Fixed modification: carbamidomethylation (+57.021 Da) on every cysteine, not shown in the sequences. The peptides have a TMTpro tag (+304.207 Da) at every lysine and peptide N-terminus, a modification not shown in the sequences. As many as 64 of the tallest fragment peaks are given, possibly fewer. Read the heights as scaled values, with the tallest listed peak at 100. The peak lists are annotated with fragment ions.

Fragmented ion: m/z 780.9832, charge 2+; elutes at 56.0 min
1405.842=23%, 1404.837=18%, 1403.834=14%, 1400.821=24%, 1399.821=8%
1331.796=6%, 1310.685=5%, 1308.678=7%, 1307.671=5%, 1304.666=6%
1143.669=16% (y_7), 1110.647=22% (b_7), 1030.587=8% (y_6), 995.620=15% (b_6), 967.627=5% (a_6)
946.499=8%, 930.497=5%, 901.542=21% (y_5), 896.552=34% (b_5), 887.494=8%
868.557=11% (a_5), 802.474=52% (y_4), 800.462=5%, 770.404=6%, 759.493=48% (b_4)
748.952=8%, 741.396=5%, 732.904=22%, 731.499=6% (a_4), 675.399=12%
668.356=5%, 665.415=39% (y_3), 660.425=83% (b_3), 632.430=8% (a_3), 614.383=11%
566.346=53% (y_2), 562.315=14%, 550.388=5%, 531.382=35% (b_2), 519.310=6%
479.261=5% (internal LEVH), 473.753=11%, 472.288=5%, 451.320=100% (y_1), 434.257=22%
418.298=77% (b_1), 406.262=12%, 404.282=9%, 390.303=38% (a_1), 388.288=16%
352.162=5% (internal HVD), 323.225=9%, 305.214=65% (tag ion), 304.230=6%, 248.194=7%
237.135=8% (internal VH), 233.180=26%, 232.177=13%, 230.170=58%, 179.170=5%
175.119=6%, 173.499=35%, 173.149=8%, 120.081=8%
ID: ILEVHVDK
Assignment confidence: high
Other possibilities: IIEVHVDK (very low)
The sequence fits with Ile and with Leu.
Molecular formula: C59[13C]14H123N13[15N]4O19
Calculated mass: 1559.9532 Da
Cleavages seen: 7 of 7
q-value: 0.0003
Precursor neutral mass: 1559.952 Da
Order taken from the database: none

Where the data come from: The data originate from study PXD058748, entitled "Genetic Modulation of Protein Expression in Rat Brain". Source organism: Rattus norvegicus. The sample: material: whole brain. Digestion of the proteins employed trypsin. Instrument = Orbitrap Fusion; fragmentation = HCD.